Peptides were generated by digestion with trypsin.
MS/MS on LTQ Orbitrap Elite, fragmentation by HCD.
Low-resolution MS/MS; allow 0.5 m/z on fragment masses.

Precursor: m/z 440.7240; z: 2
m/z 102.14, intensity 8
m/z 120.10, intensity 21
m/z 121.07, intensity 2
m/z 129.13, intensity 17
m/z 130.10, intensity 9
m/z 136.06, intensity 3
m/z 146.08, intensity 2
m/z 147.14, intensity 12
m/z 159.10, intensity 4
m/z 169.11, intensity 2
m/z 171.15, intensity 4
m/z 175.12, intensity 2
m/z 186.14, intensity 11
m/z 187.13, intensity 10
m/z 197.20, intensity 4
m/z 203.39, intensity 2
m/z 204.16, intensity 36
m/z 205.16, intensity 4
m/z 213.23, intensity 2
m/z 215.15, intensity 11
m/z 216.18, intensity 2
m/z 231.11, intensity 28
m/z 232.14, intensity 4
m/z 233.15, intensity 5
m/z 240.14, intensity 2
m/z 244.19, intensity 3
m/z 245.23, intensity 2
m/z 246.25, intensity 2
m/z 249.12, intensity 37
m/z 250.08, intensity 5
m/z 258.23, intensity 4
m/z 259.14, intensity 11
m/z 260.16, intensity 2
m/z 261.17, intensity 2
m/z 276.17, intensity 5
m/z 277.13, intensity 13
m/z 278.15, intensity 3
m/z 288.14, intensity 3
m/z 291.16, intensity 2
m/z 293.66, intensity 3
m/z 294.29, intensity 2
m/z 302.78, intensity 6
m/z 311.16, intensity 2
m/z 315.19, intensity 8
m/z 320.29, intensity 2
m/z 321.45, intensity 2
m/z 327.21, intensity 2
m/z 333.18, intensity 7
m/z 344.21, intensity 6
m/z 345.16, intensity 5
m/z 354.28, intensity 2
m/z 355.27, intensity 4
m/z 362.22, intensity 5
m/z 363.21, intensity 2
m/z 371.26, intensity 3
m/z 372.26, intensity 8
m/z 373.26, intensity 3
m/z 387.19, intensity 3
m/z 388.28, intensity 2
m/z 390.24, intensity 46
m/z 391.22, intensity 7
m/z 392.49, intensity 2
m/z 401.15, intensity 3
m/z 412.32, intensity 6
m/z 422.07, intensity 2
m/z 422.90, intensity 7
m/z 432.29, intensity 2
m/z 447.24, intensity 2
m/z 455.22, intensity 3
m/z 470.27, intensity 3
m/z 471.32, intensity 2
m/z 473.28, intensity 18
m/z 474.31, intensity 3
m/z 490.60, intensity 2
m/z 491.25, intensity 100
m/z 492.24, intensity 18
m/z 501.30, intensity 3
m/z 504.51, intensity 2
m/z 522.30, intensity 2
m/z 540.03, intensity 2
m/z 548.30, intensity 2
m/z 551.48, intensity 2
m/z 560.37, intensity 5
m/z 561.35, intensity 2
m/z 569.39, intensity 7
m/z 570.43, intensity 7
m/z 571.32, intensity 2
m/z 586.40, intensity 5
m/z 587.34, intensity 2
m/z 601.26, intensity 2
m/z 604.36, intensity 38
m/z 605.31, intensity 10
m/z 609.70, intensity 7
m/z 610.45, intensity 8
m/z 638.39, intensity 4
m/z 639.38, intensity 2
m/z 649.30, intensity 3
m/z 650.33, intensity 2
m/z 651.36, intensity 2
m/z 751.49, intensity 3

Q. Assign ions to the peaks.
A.
147.14,y1
204.16,y2
333.18,y3
491.25,y5
604.36,y6
751.49,y7
277.13,b2
548.30,b5
129.13,y1-18
186.14,y2-18
315.19,y3-18
259.14,b2-18
102.14,a1
249.12,a2
362.22,a3
390.24,y4 or b3
473.28,b4-18 or y5-18
120.10,Imm-F
492.24,y5 M+1
605.31,y6 M+1

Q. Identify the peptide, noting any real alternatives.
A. {"EFITGEGK": "very strong"}